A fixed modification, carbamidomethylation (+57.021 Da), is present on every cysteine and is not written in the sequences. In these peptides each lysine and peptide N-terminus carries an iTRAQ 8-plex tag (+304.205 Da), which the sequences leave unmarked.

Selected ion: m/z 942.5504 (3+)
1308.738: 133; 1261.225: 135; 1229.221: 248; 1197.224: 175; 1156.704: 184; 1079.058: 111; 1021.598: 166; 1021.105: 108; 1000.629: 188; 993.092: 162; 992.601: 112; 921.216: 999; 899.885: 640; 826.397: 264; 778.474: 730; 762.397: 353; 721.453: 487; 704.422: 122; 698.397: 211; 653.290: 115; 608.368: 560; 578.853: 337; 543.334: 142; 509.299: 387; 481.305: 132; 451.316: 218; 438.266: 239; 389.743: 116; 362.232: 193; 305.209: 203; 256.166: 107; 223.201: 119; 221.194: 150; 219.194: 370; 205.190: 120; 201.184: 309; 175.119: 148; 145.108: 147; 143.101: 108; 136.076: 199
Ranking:
1) GFVLGPPIALALNKPFIM(ox)M(ox)R: fairly confident
Modified residues: oxidation on M18 and oxidation on M19; Elemental formula: C118[13C]14H217N31[15N]2O30S2; Error: -1.0 ppm; Matched intensity: 51%; Cleavages seen: 8 of 19; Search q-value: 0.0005; Taxon: Phaeodactylum tricornutum; Stretches of unproven order: P6-A9, L10-K14, P15-M19
What each peak is: 175.119 is y1 +R; 826.397 is y6; 362.232 is b1 +G; 509.299 is b2 +F; 608.368 is b3 +V; 721.453 is b4 +L; 778.474 is b5 +G; 1156.704 is b9; 1000.629 is b14 2+; 762.397 is y6-CH4SO; 1308.738 is y8-CH4SO; 481.305 is a2; 921.216 is parent-CH4SO 3+; 256.166 is internal ALA; 305.209 is intact tag

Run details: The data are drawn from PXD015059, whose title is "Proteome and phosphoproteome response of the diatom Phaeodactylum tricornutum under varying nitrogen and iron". The biological material was derived from Phaeodactylum tricornutum. Experimental condition: material: cells. Digestion: trypsin. Spectra were acquired on LTQ Orbitrap Velos.